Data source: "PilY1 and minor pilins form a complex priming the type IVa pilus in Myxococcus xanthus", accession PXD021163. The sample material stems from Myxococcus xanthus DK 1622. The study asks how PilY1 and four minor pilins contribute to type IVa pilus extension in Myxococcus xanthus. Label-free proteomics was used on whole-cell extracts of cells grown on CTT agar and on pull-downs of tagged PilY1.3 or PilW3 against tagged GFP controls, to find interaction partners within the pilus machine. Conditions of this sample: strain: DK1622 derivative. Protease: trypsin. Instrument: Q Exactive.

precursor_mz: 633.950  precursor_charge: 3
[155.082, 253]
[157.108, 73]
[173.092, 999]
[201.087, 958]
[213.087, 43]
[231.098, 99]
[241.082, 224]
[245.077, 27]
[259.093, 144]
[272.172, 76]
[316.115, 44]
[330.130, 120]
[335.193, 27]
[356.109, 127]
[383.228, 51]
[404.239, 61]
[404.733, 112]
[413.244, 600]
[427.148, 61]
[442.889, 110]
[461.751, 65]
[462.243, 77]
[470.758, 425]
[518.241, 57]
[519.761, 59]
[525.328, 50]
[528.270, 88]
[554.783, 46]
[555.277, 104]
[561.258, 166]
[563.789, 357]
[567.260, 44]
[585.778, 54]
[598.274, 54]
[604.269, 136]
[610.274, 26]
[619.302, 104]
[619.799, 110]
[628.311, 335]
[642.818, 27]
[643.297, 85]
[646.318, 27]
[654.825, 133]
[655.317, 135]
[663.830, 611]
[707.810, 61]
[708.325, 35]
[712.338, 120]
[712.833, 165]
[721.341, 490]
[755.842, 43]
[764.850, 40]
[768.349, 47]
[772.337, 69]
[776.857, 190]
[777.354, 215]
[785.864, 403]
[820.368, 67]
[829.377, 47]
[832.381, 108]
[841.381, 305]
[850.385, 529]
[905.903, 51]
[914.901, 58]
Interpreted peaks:
m/z 173.092: a2
m/z 201.087: b2
m/z 663.830: y12++
m/z 413.244: y7++
m/z 850.385: y15++
m/z 721.341: y13++
m/z 470.758: y8++
m/z 785.864: y14++
m/z 563.789: y10++
m/z 628.311: y11++
m/z 841.381: y15-H2O++
m/z 241.082: internal EE-H2O
m/z 777.354: y14-NH3++
m/z 776.857: y14-H2O++
m/z 712.833: y13-NH3++
m/z 259.093: internal EE
m/z 655.317: y12-NH3++
m/z 654.825: y12-H2O++
m/z 330.130: b3
m/z 712.338: y13-H2O++
m/z 404.733: y7-NH3++
m/z 619.799: y11-NH3++
m/z 555.277: y10-NH3++
m/z 619.302: y11-H2O++
m/z 231.098: internal EE-CO
m/z 528.270: y9++
m/z 462.243: y8-NH3++
m/z 272.172: y2
m/z 157.108: y1-H2O
m/z 461.751: y8-H2O++
m/z 404.239: y7-H2O++
m/z 519.761: y9-NH3++
m/z 914.901: y16++
m/z 905.903: y16-H2O++
m/z 525.328: y4
m/z 554.783: y10-H2O++
m/z 316.115: internal EDA
m/z 567.260: y15+++
m/z 245.077: internal ED
m/z 610.274: y16+++
Best match: AEEEDAEADDSGRPRPR, very strong
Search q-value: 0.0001; Protein's organism: Myxococcus xanthus